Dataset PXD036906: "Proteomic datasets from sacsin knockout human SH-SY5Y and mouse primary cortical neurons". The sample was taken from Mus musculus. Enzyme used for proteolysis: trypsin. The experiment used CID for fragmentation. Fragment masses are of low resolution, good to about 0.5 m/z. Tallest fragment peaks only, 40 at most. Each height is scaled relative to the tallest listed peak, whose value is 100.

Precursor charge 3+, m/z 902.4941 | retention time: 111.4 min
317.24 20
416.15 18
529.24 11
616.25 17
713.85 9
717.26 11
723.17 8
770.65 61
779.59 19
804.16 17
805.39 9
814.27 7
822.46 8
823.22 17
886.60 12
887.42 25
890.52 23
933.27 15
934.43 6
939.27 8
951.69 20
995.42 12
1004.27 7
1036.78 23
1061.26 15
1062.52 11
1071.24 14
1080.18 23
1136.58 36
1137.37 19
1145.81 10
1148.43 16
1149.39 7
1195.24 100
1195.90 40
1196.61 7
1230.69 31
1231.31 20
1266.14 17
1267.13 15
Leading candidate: (+229.16)-IIQNGAIFQETLSGAESTSLVAAR
P(correct): 0.90
Molecular formula: C115[13C]4H198N31[15N]O39
Calculated mass: 2704.4598 Da
Error: +0.2 ppm
Explained intensity: 70%
Bonds covered: 12 of 23
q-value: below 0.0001
Protein match: Ephrin type-B receptor 2 (Ephb2, P54763)
Precursor neutral mass: 2704.460 Da
Order not fixed by the main ion series: I1-I7, F8-L12, G14-A15
Fragment annotation: y3 at 317.24, y4 at 416.15, y5 at 529.24, y6 at 616.25, y7 at 717.26, b12-H2O++ at 770.65, b12++ at 779.59, y8 at 804.16, b13++ at 823.22, b15++ at 887.42, y9 at 933.27, y9 isotope at 934.43, b7 at 939.27, b16++ at 951.69, b17++ or y20-H2O++ at 995.42, y11 or y21++ at 1061.26, b19-H2O++ at 1080.18, b20-H2O++ at 1136.58, b20++ at 1145.81, y12 at 1148.43, y12 isotope at 1149.39, b21++ at 1195.24, b9-H2O at 1196.61, b22++ at 1230.69, b23++ at 1266.14